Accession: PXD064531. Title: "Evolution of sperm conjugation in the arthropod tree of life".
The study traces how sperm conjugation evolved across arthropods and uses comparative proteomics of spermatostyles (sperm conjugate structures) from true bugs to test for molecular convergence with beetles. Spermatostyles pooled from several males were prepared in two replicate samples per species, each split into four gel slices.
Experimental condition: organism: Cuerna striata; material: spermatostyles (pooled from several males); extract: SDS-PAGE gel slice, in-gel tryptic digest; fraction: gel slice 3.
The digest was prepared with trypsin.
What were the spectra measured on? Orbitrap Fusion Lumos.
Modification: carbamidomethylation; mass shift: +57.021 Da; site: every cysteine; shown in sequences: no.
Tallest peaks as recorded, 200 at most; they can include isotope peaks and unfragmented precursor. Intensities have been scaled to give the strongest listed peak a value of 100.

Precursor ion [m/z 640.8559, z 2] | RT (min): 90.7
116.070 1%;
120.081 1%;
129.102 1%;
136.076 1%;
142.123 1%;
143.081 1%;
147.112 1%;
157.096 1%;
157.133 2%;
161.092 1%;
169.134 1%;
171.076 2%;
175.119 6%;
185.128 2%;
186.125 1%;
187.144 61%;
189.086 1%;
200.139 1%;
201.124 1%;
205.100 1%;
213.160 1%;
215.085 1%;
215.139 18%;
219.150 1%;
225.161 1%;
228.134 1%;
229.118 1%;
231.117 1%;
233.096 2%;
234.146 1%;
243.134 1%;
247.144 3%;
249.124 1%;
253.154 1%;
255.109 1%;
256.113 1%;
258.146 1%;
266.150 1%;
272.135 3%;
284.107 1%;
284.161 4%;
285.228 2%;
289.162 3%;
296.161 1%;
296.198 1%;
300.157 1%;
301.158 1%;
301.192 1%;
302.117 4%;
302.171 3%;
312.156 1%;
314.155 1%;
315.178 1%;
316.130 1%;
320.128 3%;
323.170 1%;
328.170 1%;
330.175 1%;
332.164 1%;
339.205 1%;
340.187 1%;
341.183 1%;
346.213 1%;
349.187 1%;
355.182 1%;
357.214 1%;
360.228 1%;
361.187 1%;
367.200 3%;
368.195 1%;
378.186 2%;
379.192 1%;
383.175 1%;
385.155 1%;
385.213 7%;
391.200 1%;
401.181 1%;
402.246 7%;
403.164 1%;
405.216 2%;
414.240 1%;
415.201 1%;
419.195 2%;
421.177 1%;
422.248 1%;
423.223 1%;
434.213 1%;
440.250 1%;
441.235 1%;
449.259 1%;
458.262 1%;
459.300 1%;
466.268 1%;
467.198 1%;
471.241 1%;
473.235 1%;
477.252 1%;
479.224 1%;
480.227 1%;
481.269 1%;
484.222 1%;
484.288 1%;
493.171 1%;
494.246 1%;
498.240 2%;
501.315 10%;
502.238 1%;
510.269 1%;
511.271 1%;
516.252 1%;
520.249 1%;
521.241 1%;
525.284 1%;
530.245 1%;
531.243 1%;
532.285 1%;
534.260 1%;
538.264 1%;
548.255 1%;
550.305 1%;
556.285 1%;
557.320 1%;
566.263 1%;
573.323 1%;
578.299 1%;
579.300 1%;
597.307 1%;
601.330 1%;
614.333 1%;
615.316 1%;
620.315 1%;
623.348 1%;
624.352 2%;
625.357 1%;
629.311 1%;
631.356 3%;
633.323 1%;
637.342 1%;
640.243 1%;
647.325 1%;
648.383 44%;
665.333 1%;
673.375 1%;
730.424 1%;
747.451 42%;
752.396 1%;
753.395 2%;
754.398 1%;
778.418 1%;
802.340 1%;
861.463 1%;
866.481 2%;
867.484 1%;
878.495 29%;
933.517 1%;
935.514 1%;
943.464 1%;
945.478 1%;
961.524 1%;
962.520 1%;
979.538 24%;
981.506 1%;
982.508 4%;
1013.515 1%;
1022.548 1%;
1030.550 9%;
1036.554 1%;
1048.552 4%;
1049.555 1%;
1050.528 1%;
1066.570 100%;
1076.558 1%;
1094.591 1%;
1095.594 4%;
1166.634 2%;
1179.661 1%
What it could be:
- TLSTMVFVLNR (confidence 99%)
Chemical formula: C57H97N15O16S; Error: +1.1 ppm; Backbone bonds with an ion: 10 of 10
Fragment matches:
175.119	y1
289.162	y2
402.246	y3
501.315	y4
648.383	y5
747.451	y6
878.495	y7
979.538	y8
1066.570	y9
1179.661	y10
215.139	b2
302.171	b3
534.260	b5
633.323	b6
272.135	y2-NH3
484.288	y4-NH3
631.356	y5-NH3
730.424	y6-NH3
961.524	y8-H2O
481.269	y8-H2O^2
284.161	b3-H2O
516.252	b5-H2O
615.316	b6-H2O
861.463	b8-H2O
187.144	a2
161.092	ST-CO internal
171.076	ST-H2O internal
189.086	ST internal
200.139	LN-CO internal
201.124	LS internal
205.100	TM-CO internal
213.160	VL internal
215.085	TM-H2O internal
219.150	VF-CO internal
228.134	LN internal
231.117	MV internal
233.096	TM internal
247.144	VF internal
302.117	STM-H2O internal
314.155	TMV-H2O internal
320.128	STM internal
332.164	TMV internal
346.213	VFV internal
360.228	FVL internal
378.186	MVF internal
419.195	STMV internal
459.300	VFVL internal
477.252	MVFV internal
120.081	imm. F
379.192	MVF internal iso1
962.520	y8-H2O iso1